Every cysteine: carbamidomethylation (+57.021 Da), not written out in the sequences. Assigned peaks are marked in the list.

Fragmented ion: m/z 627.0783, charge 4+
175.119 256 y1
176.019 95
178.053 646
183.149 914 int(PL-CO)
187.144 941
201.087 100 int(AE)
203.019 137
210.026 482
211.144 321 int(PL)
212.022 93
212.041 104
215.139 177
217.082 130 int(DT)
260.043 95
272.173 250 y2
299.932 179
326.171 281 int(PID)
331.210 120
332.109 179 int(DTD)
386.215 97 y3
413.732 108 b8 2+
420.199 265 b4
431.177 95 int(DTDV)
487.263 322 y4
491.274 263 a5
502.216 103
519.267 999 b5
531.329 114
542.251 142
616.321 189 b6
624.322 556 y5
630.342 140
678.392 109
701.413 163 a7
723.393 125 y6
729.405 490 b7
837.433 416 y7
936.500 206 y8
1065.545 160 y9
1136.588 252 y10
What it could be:
1. KN[-17.0265]GHVPLPIDTDVAEVNVHTNPR - moderate, 65%
2. something else - very low, 35%

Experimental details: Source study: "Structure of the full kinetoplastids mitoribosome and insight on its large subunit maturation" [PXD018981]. The study's record names Leishmania tarentolae and Trypanosoma cruzi cruzi. Cryo-EM study of mitoribosomes purified from the kinetoplastid parasites Leishmania tarentolae and Trypanosoma cruzi. Proteomics of the purified mitoribosome samples identifies their protein composition. The two species are analysed separately, without a treatment comparison. Enzymatic digestion was performed using trypsin. Instrument: Q Exactive (fragmentation by HCD).